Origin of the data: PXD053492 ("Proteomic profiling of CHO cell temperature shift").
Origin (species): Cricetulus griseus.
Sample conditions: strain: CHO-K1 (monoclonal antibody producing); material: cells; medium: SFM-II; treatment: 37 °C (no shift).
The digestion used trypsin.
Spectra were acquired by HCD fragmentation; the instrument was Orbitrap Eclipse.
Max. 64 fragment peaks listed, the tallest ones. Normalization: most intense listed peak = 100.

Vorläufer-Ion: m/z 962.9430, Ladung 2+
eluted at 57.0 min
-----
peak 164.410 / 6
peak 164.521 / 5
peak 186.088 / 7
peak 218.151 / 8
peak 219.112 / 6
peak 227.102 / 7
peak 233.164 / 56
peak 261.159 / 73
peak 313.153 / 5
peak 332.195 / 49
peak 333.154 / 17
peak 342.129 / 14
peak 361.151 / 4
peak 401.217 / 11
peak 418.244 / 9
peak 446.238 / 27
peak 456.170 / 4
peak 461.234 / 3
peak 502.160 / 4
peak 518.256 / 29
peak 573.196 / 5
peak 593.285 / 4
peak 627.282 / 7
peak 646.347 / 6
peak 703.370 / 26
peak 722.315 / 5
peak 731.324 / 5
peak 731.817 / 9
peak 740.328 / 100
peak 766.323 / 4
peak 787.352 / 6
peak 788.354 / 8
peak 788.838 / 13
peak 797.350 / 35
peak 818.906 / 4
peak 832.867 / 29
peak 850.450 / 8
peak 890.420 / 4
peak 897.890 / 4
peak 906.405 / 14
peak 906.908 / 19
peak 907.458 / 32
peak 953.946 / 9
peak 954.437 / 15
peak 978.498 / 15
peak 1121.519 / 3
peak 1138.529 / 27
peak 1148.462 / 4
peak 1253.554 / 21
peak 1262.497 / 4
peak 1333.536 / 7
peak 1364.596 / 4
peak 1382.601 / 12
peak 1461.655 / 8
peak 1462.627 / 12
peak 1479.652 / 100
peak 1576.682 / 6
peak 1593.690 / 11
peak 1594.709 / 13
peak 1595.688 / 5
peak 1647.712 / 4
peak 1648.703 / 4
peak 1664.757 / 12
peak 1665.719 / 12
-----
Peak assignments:
218.151 y2 +AK
461.234 y4 +EN
518.256 y5 +G
646.347 y6 +K
703.370 y7 +G
850.450 y8 +F
907.458 y9 +G
978.498 y10 +A
1138.529 y11 +C[Carbamidomethyl]
1253.554 y12 +D
627.282 y12(2+)
1382.601 y13 +E
1479.652 y14 +P
740.328 y14(2+)
832.867 y16(2+) +AN
906.405 y17(2+) +F
261.159 b2 +IF
332.195 b3 +A
446.238 b4 +N
787.352 b7 +PED
1593.690 b15
797.350 b15(2+)
1364.596 y13-18
1461.655 y14-18
1462.627 y14-17
731.324 y14-18(2+)
731.817 y14-17(2+)
1647.712 y16-17
897.890 y17-17(2+)
1262.497 b12-17
1576.682 b15-17
788.354 b15-18(2+)
788.838 b15-17(2+)
233.164 a2
418.244 a4
953.946 parent-18(2+)
954.437 parent-17(2+)
186.088 int. AN
219.112 int. FA
227.102 int. PE
333.154 int. FAN
342.129 int. PED
456.170 int. NPED
502.160 int. PEDC[Carbamidomethyl]
573.196 int. PEDC[Carbamidomethyl]A
906.908 y17(2+) M+1
1648.703 y16-17 M+1
Interpretation: IFANPEDC[Carbamidomethyl]AGFGKGENAK 99%
Calculated mass: 1923.8785 Da; Mass error: -3.7 ppm; Intensity explained: 89%; Bonds covered: 16 of 17; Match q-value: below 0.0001; Measured neutral mass: 1923.871 Da; Stretches of unproven order: A17-K18